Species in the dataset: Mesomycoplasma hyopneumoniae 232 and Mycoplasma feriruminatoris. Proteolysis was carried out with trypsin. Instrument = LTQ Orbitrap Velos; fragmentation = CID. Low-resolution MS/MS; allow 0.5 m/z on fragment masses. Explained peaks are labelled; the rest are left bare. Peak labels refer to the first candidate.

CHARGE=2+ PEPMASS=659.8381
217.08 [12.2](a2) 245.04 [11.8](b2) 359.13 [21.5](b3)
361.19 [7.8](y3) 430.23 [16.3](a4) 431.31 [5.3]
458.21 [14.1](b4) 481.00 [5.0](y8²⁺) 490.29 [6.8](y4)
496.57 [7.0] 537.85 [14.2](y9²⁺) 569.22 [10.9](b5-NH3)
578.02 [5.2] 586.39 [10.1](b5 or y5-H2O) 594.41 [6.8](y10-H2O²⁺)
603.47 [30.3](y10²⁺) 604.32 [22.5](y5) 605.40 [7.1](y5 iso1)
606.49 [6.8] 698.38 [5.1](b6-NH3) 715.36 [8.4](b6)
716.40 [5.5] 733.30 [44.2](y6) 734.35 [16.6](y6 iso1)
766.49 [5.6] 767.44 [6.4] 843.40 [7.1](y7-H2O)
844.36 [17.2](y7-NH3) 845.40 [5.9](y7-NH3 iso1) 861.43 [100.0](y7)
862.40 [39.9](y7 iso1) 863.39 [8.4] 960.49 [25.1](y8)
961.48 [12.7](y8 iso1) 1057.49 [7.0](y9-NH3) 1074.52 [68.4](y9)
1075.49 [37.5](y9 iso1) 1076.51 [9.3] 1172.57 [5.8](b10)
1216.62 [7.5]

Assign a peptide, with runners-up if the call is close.
IMNVQENETLK, probability 99%

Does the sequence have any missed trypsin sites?
It has none.